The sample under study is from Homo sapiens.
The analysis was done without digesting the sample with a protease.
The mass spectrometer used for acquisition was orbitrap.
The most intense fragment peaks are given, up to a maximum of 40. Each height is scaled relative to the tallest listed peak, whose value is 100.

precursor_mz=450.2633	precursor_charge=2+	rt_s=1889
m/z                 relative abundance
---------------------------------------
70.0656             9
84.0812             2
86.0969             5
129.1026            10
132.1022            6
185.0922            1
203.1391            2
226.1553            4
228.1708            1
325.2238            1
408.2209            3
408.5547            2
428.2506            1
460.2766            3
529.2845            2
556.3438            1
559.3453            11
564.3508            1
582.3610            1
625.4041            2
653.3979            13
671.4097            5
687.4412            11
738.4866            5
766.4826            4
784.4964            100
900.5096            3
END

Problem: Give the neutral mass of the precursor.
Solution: 898.512 Da. Working: subtract the proton mass 1.00728 from the m/z, then multiply by 2.

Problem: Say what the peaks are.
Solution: y7 at 784.4964, int. PKVKEA at 653.3979, y6 at 687.4412, y5 at 559.3453, Imm-P at 70.0656, y1 at 132.1022, Imm-L/I at 86.0969, int. PK at 226.1553, y7-H2O at 766.4826, y4 at 460.2766, y2 at 203.1391, Imm-K-NH3 at 84.0812, int. KV at 228.1708, int. PKV at 325.2238, int. PKVKE at 582.3610, a2 at 185.0922, int. VKEA at 428.2506

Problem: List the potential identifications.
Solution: DPKVKEAL - 0.99

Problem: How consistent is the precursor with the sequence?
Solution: The expected m/z is 450.2635, making the error -0.4 ppm.

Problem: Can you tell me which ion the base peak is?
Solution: m/z 784.4964 is assigned as y7, that is, the last 7 residues (PKVKEAL), charge 1+.